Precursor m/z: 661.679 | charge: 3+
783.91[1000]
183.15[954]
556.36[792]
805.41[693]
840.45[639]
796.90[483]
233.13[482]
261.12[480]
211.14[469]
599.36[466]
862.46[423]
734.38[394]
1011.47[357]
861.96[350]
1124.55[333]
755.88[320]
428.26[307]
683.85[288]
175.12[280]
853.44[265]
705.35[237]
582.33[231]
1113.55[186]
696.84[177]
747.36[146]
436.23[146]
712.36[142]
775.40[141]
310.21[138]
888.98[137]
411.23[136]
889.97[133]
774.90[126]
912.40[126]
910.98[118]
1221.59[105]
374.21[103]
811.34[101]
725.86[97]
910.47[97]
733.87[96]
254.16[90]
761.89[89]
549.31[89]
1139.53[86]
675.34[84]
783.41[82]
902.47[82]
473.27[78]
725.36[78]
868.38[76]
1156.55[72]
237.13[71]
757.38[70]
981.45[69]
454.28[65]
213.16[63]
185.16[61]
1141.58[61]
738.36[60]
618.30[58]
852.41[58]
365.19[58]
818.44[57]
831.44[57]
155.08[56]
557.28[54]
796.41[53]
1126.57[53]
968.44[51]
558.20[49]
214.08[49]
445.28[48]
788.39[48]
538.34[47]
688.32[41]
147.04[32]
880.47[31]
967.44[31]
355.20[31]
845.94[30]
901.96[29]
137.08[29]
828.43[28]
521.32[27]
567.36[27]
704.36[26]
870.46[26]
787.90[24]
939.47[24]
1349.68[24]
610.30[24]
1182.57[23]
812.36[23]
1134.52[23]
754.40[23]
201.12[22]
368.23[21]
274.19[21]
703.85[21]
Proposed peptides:
  YPIVTPRPAC[Carbamidomethyl]GGDK[Carbamyl]PGVR: 80%
Measured neutral mass: 1982.015 Da
Explained peaks:
y(15)^2: 805.41
y(15)-NH3^2: 796.90
a(2): 233.13
b(2): 261.12
y(5): 599.36
y(16)^2 13C: 862.46
y(16)^2: 861.96
y(14)^2: 755.88
y(4): 428.26
y(1): 175.12
y(16)-NH3^2: 853.44
y(13)^2: 705.35
y(5)-NH3: 582.33
y(13)-NH3^2: 696.84
y(14)-NH3^2: 747.36
internal PIV: 310.21
y(4)-NH3: 411.23
b(3): 374.21
y(11)-NH3: 1139.53
b(4): 473.27
y(11): 1156.55
internal VTPR: 454.28
y(15)-H2O^2: 796.41
internal PAC[Carbamidomethyl]GGD: 558.20
a(4): 445.28
y(17)-NH3^2: 901.96
y(8): 828.43
y(2): 274.19

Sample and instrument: Species: Homo sapiens. Sample conditions: material: cartilage tissue; clinical group: osteoarthritis; extract: tryptic peptide digest. The proteins had been digested by trypsin. Recorded with HCD fragmentation (instrument: Q Exactive).